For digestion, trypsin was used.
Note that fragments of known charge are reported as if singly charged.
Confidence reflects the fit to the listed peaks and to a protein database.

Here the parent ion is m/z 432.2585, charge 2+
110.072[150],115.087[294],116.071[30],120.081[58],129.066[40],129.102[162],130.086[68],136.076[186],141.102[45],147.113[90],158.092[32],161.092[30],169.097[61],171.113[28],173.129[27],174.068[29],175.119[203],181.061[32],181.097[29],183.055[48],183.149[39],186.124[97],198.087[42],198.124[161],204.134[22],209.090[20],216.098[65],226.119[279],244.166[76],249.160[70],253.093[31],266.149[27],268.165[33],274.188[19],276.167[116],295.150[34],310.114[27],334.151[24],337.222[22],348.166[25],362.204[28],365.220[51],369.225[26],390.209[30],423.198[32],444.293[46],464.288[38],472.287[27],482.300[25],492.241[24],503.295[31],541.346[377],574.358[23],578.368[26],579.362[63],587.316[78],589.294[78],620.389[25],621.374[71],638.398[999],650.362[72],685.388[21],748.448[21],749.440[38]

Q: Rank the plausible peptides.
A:
1) PQPPAVVR, 99%

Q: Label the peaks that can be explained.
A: 175.119 (y1), 274.188 (y2), 444.293 (y4), 541.346 (y5), 638.398 (y6), 226.119 (b2), 158.092 (y1-NH3), 621.374 (y6-NH3), 209.090 (b2-NH3), 198.124 (a2), 141.102 (int. PA-CO), 169.097 (int. PA), 171.113 (int. AV), 266.149 (int. PPA), 268.165 (int. PAV), 365.220 (int. PPAV), 464.288 (int. PPAVV)

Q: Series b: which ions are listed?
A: b2.